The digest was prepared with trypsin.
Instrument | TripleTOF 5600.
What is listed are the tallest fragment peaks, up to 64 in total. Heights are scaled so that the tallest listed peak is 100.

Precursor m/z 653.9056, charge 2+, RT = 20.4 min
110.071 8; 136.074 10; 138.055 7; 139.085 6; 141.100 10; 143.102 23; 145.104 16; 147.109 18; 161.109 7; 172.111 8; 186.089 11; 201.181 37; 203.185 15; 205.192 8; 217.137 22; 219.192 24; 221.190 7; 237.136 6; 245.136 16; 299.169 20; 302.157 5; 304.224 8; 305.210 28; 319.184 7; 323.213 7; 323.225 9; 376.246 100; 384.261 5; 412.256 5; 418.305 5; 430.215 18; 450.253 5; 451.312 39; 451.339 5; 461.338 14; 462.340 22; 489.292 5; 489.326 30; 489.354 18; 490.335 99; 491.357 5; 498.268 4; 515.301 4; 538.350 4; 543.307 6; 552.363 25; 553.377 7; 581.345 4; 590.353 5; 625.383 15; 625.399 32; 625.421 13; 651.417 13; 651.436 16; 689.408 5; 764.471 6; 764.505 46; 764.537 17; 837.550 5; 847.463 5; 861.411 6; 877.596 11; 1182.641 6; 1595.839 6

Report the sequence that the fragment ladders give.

Charge 2+ and m/z 653.9056 put the neutral mass of the precursor at 1305.797 Da.

y ions read from the C-terminal end; the starting point is water plus a proton (19.018):
y1 451.312: +432.294 = K(+304.21)
y2 552.363: +101.051 = T
y3 651.436: +99.073 = V
y4 764.505: +113.069 = L/I
y5 877.596: +113.091 = L/I
Spacing between the final y ion and MH+: 429.21 = a gap of unknown composition

Stepping through the b ions from the N-terminus, beginning from a proton (1.007):
b2 245.136: +244.129 = a gap consistent with F + P, or L/I + M
b3 302.157: +57.021 = G
b4 430.215: +128.058 = Q

That gives (244.129 Da)GQLLVTK(+304.21); these steps do not settle the rest. Read L as L or I.

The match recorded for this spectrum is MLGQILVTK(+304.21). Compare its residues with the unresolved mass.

244.129 Da is ML, whose residues add up to 244.125.
Total: 1305.800 Da calculated, 1305.797 Da from the precursor.

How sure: firm
Assignments: y4 (764.505), y1 (451.312), tag ion (305.210), y2 (552.363), a2 (217.137), internal-LGQ (299.169), b4 (430.215), y3 (651.436), b2 (245.136), y5 (877.596), b3 (302.157), internal-LGQI (412.256)